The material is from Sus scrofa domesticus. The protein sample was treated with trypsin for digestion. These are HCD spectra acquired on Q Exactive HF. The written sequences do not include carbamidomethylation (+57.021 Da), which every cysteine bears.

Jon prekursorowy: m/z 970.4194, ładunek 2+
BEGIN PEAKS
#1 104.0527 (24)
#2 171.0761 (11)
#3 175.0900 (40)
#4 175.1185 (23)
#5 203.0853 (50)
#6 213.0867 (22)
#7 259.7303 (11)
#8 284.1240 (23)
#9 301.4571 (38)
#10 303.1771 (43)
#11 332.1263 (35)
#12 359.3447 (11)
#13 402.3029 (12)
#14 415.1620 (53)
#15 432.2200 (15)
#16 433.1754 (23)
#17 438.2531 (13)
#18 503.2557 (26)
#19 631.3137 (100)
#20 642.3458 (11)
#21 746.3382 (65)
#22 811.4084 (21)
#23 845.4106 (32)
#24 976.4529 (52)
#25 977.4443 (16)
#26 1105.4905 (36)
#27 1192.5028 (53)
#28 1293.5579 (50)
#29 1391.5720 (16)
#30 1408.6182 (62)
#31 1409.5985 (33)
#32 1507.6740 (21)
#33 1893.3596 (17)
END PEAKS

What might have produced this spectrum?
  MAETVDTSEMVN(deam)GAAEQR 99%

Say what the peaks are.
175.12 y1
303.18 y2
432.22 y3
503.26 y4
631.31 y6
746.34 y7
845.41 y8
976.45 y9
1105.49 y10
1293.56 y12
1507.67 y14
203.09 b2
332.13 b3
433.18 b4
1391.57 y13-17
415.16 b4-18
175.09 a2
104.05 imm M

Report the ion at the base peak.
Ion: y6. m/z: 631.3137. Corresponds to the last 6 residues (GAAEQR), charge 1+.

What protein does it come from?
Spectrin beta chain (A0A480YNX2), residues 2150 to 2167; it is shared, with other genes numbering 5.

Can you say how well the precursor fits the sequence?
Calculation gives m/z 970.4222, hence an error of -2.9 ppm.